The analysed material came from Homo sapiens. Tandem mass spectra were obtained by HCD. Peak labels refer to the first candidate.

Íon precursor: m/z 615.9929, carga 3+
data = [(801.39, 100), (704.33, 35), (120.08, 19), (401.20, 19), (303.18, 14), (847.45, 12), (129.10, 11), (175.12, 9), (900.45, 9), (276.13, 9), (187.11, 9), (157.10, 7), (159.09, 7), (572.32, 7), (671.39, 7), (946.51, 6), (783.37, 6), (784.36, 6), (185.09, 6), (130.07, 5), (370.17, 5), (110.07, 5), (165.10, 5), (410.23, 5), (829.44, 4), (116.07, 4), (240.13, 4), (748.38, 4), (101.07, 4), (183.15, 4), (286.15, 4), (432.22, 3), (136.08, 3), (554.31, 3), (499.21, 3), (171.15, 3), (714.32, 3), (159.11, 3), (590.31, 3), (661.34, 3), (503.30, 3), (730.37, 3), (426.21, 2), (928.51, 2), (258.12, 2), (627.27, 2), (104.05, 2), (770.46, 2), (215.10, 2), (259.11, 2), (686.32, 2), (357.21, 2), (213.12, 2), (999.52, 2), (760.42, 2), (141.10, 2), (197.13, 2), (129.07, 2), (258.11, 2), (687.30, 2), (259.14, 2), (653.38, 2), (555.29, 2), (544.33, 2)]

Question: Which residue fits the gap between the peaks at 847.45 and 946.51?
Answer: Taking the difference yields 99.06, in agreement with valine (V), residue mass 99.07.

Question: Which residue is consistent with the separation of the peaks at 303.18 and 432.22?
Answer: Spacing 129.04 -> glutamate (E), residue mass 129.04.

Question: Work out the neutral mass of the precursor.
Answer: 1844.957 Da; that is (m/z − 1.00728) times 3.

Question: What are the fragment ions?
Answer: 175.12: y1 +R, 303.18: y2 +Q, 432.22: y3 +E, 704.33: y6 +SGQ, 801.39: y7 +P, 401.20: y7^2, 900.45: y8 +V, 999.52: y9 +V, 276.13: b2 +FQ, 590.31: b4 +KW, 661.34: b5 +A, 748.38: b6 +S, 847.45: b7 +V, 946.51: b8 +V, 286.15: y2-17, 686.32: y6-18, 687.30: y6-17, 783.37: y7-18, 784.36: y7-17, 258.12: b2-18, 259.11: b2-17, 730.37: b6-18, 829.44: b7-18, 928.51: b8-18, 157.10: internal-PS-28, 159.11: internal-SV-28, 185.09: internal-PS, 187.11: internal-SV, 197.13: internal-VP, 258.11: internal-QE, 357.21: internal-ASVV, 370.17: internal-PSGQ, 499.21: internal-PSGQE, 627.27: internal-PSGQEQ, 101.07: Q immonium, 120.08: F immonium, 159.09: W immonium

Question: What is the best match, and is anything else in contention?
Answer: FQKWASVVVPSGQEQR, confident, 99%

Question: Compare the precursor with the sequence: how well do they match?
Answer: The calculated m/z comes out at 615.9917, for an error of +1.9 ppm.

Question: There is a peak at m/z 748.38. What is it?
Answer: Ion: b6. m/z: 748.38. Corresponds to the first 6 residues (FQKWAS), charge 1+.